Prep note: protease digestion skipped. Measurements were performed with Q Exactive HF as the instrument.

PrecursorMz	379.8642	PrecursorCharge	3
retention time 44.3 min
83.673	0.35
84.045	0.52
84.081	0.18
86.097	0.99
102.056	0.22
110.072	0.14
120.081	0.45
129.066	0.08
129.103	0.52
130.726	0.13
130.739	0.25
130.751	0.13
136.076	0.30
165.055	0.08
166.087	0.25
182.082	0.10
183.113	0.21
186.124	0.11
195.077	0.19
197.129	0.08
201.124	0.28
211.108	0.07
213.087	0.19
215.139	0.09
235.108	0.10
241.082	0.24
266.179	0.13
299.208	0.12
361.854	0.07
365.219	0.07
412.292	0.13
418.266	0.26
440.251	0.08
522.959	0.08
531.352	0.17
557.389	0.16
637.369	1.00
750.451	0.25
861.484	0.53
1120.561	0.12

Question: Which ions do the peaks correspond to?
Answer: y1 +F 166.09 | y3 +AK 365.22 | y3 2+ 183.11 | y6 +GSK 637.37 | y7 +L 750.45 | y8 2+ +E 440.25 | y8-H2O 861.48 | b2-H2O 241.08 | a1 102.06 | immonium E-H2O 84.05 | immonium K-NH3 84.08 | immonium L/I 86.10 | immonium F 120.08

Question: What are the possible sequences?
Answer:
  EEELGSKAKF [99%]

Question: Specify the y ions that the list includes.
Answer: y1, y3, y6, y7 and y8.

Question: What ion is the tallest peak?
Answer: The ion observed at m/z 637.369 is y6. It represents the last 6 residues (GSKAKF), charge 1+.